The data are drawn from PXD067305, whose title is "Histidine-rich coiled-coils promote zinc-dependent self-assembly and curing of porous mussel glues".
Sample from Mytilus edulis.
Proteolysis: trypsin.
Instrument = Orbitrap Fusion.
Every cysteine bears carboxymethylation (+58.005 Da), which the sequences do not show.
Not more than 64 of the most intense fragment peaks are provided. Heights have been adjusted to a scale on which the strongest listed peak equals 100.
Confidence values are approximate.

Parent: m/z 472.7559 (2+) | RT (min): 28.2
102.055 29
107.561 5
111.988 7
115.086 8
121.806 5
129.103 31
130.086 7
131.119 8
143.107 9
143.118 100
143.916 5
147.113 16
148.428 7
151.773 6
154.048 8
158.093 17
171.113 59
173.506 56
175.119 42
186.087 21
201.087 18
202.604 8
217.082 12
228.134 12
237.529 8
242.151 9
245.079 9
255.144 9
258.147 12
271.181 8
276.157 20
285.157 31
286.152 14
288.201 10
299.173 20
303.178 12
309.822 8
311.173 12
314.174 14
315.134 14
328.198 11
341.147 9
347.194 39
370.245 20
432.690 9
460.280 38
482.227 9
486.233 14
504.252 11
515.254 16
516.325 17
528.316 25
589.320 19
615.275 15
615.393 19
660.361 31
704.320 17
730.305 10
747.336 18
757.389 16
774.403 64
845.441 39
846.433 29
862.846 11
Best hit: VANAELAEK - confident
Chemical formula: C40H69N11O15
Monoisotopic mass: 943.4975 Da
Mass error: -0.2 ppm
Explained intensity: 51%
Protein: Paramyosin (MEDL_24660, A0A8S3RM96)
Position in protein: 412-420
Species: Mytilus edulis
Fragment matches: imm(E) = 102.055, y1-18 = 129.103, y1-17 = 130.086, a2 = 143.118, y1 = 147.113, int. AN-28 = 158.093, b2 = 171.113, int. AN = 186.087, int. AE = 201.087, y2-18 = 258.147, y2 = 276.157, b3 = 285.157, int. AEL = 314.174, int. NAE = 315.134, y3 = 347.194, y4 = 460.280, y5 = 589.320, y6 = 660.361, y7 = 774.403, y8 = 845.441